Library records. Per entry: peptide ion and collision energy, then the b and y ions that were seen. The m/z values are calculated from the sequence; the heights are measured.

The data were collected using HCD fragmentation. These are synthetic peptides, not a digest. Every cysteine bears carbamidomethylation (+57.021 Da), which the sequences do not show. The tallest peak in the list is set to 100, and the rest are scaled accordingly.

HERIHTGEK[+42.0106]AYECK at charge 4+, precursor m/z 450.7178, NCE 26
[147.1128,7][y1]  [267.1088,1][b2]  [300.1283,14][y4^2+]  [307.1435,46][y2]  [320.8264,1][b8^3+]  [335.6469,2][y5^2+]  [337.1801,3][b5^2+]  [377.5282,45][b9^3+]
[387.7039,5][b6^2+]  [401.2073,7][b10^3+]  [416.2146,9][b7^2+]  [420.6996,4][y6^2+]  [423.2099,3][b3]  [436.1860,32][y3]  [480.7359,64][b8^2+]  [536.2939,3][b4]
[565.7887,100][b9^2+]  [599.2494,96][y4]  [601.3073,50][b10^2+]  [670.2865,51][y5]  [673.3528,8][b5]  [682.8389,3][b11^2+]  [960.4646,4][b8]

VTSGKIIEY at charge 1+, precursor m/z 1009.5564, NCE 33
[201.1234,6][b2]  [288.1554,1][b3]  [345.1768,9][b4]  [473.2718,45][b5]  [586.3559,100][b6]  [665.3868,3][y5]  [699.4399,36][b7]  [722.4083,3][y6]
[809.4404,2][y7]  [828.4825,15][b8]  [910.4880,2][y8]

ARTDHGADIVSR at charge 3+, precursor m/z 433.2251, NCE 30
[175.1190,18][y1]  [262.1510,15][y2]  [291.1432,76][b5^2+]  [319.6539,95][b6^2+]  [355.1725,26][b7^2+]  [361.2194,44][y3]  [412.6859,100][b8^2+]  [427.7276,10][y8^2+]
[444.2201,54][b4]  [469.2279,8][b9^2+]  [474.3035,50][y4]  [518.7621,3][b10^2+]  [535.7649,4][y10^2+]  [589.3304,68][y5]  [638.3005,4][b6]  [660.3675,35][y6]
[717.3890,60][y7]  [824.3646,12][b8]